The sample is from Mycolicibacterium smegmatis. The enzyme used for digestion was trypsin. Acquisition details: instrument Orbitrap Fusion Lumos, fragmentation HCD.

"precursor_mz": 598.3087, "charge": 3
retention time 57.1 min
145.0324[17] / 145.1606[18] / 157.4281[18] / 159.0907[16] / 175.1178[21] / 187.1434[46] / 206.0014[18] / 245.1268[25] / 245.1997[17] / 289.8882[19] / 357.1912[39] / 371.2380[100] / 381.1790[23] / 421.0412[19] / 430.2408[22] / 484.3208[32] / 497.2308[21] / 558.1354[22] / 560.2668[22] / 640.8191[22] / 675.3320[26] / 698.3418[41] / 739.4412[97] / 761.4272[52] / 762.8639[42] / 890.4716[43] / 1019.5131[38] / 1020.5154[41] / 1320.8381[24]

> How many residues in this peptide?
15 residues long.

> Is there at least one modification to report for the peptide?
Negative.

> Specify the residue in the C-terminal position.
R, that is, arginine.

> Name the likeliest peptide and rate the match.
TLTDPFVEEYNLPVR
Chance of being right: 99%

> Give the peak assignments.
175.1178 y1; 187.1434 a2; 371.2380 y3; 484.3208 y4; 675.3320 b6; 761.4272 y6; 890.4716 y7; 1019.5131 y8; 1020.5154 y8 isotope

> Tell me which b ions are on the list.
b6.

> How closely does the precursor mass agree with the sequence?
The mass error is 0.0 ppm, as the calculated m/z is 598.3087.

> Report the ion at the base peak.
Peak at m/z 371.2380, assigned y3: the last 3 residues (PVR), charge 1+.

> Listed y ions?
y1, y3, y4, y6, y7 and y8.